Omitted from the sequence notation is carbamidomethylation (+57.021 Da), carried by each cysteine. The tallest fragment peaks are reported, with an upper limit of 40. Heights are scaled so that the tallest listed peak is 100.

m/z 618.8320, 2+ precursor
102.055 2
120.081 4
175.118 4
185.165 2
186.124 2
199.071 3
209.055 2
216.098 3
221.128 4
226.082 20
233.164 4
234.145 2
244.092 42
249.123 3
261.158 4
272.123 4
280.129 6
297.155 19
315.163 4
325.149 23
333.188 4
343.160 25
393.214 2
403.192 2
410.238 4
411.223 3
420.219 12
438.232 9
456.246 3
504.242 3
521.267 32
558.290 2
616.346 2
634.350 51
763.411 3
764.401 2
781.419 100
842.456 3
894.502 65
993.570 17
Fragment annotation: 175.118: y1 | 333.188: y3 | 420.219: y4 | 521.267: y5 | 634.350: y6 | 781.419: y7 | 894.502: y8 | 993.570: y9 | 244.092: b2 | 343.160: b3 | 456.246: b4 | 403.192: y4-NH3 | 504.242: y5-NH3 | 763.411: y7-H2O | 226.082: b2-H2O | 325.149: b3-H2O | 438.232: b4-H2O | 102.055: a1 | 216.098: a2 | 315.163: a3 | 233.164: int(LF-CO) | 261.158: int(LF) | 120.081: imm(F)
ID: ENVLFLTSGTR (prob. 0.99)
Modifications: none
Mass error: -1.3 ppm
Intensity explained: 87%
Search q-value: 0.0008
Observed mass: 1235.649 Da
Residues the ladder does not order: E1-N2, G9-T10

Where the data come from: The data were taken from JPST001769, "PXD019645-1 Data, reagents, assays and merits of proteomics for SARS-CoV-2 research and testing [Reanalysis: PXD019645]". Digestion protease: trypsin. Which instrument? Orbitrap Fusion Lumos.